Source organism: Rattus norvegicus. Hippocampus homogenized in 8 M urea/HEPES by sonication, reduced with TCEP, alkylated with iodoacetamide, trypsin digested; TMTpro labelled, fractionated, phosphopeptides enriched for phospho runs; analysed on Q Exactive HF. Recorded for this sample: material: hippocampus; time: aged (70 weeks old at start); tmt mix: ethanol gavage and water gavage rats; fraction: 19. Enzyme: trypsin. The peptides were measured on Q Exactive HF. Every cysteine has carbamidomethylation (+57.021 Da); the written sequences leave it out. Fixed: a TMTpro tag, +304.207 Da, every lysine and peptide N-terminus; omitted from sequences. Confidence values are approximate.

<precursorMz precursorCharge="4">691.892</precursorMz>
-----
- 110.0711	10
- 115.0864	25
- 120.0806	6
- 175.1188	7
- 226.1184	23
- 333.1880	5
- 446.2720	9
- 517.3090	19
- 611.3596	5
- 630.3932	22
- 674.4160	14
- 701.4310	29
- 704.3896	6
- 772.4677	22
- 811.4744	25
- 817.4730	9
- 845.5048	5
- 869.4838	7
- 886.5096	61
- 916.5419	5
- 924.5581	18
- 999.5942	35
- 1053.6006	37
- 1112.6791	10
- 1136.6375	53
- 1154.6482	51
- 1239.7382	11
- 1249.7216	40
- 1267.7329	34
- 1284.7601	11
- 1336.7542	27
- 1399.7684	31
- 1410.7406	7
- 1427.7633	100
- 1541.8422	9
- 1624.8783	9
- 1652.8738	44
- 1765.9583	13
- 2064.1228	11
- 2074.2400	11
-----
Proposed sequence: IAANHLETLCPQIINAALALASR (confidence 0.99)
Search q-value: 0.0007
Neutral mass: 2763.539 Da
Order not fixed by the main ion series: I1-N4, P11-Q12, A21-S22
Peak annotations:
1427.7633: b10
886.5096: y9
1136.6375: b8-H2O
1154.6482: b8
1652.8738: b12
1249.7216: b9-H2O
1053.6006: b7
999.5942: y10
1267.7329: b9
1399.7684: a10
701.4310: y7
811.4744: b5
226.1184: internal PQ
630.3932: y6
772.4677: y8
517.3090: y5
924.5581: b6
674.4160: b4
1765.9583: b13
2064.1228: b16
1239.7382: a9
1112.6791: y11
110.0711: immonium H
446.2720: y4
1624.8783: a12
1410.7406: b10-NH3
869.4838: y9-NH3
175.1188: y1
333.1880: y3